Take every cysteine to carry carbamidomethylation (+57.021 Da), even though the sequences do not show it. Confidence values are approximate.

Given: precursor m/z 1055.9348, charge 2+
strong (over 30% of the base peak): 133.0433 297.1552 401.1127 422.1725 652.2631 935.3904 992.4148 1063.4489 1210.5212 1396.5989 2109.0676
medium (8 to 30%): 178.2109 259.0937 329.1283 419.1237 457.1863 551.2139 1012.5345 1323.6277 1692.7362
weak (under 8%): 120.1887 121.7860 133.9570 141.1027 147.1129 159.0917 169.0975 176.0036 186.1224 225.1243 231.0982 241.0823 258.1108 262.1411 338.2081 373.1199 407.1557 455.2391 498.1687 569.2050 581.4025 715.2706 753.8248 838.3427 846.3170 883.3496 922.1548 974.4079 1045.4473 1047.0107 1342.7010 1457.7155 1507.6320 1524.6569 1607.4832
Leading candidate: EECPAQWFAGPWTECDK
Reliability: 0.99
Modifications: only the fixed ones; Mass error: -0.5 ppm; Backbone bonds with an ion: 14 of 16; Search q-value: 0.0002; Protein's organism: Trichoplusia ni; Precursor neutral mass: 2109.855 Da
Ions assigned:
992.4148 → y8
1210.5212 → y10
1396.5989 → y11
1063.4489 → y9
297.1552 → internal PAQ
935.3904 → y7
133.0433 → Imm-C(cam)
652.2631 → y5
422.1725 → y3
401.1127 → b3-H2O
1692.7362 → y14
329.1283 → internal CPA
419.1237 → b3
551.2139 → y4
457.1863 → internal CPAQ
259.0937 → b2
169.0975 → internal PA
974.4079 → y8-H2O
1524.6569 → y12
1507.6320 → y12-NH3
569.2050 → b5-H2O
241.0823 → b2-H2O
715.2706 → b6
231.0982 → a2
1045.4473 → y9-H2O
262.1411 → y2
883.3496 → b7-H2O
159.0917 → Imm-W
498.1687 → b4-H2O
141.1027 → internal PA-CO
838.3427 → y6
753.8248 → y12-H2O++
147.1129 → y1

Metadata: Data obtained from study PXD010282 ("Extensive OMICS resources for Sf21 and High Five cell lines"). The study's record names Spodoptera frugiperda and Trichoplusia ni. Conditions of this sample: strain: High Five; material: cells; extract: tryptic peptides, high pH reversed-phase prefractionated; method: MaxQuant Andromeda peak list, HCD FTMS. Proteolytic enzyme: trypsin. Multiply charged fragments may be listed at their singly charged m/z, since the data were charge-deconvoluted.